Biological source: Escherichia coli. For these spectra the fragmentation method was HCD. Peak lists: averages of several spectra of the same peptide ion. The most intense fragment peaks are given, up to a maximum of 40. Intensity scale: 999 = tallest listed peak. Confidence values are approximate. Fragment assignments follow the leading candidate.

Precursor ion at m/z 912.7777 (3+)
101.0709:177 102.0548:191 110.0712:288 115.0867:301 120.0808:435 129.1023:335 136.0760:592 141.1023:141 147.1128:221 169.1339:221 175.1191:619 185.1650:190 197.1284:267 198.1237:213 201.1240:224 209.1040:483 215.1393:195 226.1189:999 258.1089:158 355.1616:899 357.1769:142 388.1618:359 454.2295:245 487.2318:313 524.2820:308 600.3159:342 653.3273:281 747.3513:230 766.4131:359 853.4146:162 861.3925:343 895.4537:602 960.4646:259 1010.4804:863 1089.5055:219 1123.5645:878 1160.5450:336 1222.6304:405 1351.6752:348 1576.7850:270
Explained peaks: 175.1191 y1 +R; 524.2820 y4 +TTF; 653.3273 y5 +E; 766.4131 y6 +L; 895.4537 y7 +E; 1010.4804 y8 +D; 1123.5645 y9 +I; 1222.6304 y10 +V; 1351.6752 y11 +E; 1576.7850 y13 +PQ; 209.1040 b2 +AH; 388.1618 b3 +Y[Oxidation]; 487.2318 b4 +V; 600.3159 b5 +L; 747.3513 b6 +M[Oxidation]; 861.3925 b7 +N; 960.4646 b8 +V; 1089.5055 b9 +E; 1160.5450 b10 +A; 198.1237 internal PQ-CO; 226.1189 internal PQ; 258.1089 internal QE; 355.1616 internal PQE; 357.1769 internal QEV; 454.2295 internal PQEV; 101.0709 Imm-Q; 102.0548 Imm-E; 110.0712 Imm-H; 120.0808 Imm-F; 136.0760 Imm-Y
Candidate sequences:
#1 AHY[Oxidation]VLM[Oxidation]NVEAPQEVIDELETTFR - 0.99
Chemical formula: C120H186N30O41S; Monoisotopic mass: 2735.3112 Da; Intensity explained: 84%; Backbone bonds with an ion: 18 of 22; Protein: Small ribosomal subunit protein bS6 (rpsF, P02358); Stretches of unproven order: A1-H2, P11-Q12, T20-F22